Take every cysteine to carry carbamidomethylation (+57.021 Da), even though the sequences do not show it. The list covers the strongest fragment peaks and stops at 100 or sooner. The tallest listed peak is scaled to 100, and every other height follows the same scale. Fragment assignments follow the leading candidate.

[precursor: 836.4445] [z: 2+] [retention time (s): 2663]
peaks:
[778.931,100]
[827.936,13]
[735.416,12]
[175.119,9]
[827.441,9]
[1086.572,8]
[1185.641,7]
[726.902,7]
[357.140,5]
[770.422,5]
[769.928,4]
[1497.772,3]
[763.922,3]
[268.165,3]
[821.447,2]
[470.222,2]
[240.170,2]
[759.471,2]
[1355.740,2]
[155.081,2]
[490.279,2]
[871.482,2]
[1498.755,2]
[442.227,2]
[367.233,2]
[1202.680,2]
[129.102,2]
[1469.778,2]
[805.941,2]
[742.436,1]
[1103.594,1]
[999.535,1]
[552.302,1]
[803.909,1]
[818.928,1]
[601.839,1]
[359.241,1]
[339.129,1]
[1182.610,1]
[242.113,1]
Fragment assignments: 175.12 y1 | 359.24 y3 | 490.28 y4 | 759.47 y6 | 1103.59 y9 | 552.30 y9 2+ | 601.84 y10 2+ | 735.42 y13 2+ | 778.93 y14 2+ | 357.14 b4 | 470.22 b5 | 1182.61 b11 | 1497.77 b14 | 742.44 y6-NH3 | 871.48 y7-NH3 | 999.54 y8-NH3 | 1086.57 y9-NH3 | 1185.64 y10-NH3 | 1355.74 y12-NH3 | 726.90 y13-NH3 2+ | 769.93 y14-H2O 2+ | 770.42 y14-NH3 2+ | 339.13 b4-H2O | 442.23 a5 | 1469.78 a14 | 827.44 precursor-H2O 2+ | 827.94 precursor-NH3 2+ | 155.08 internal PG | 242.11 internal SPG | 268.17 internal PGI | 367.23 internal PGIV
Suggested sequence: DSPGIVSQELRMALR
Certainty: 0.99
Modifications: none
Calculated monoisotopic mass: 1670.8774 Da
Error: -1.8 ppm
Backbone bonds with an ion: 9 of 14
Precursor neutral mass: 1670.874 Da

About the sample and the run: Conditions of this sample: run type: standard. Note that fragmentation was by HCD. The sample consists of synthetic peptides.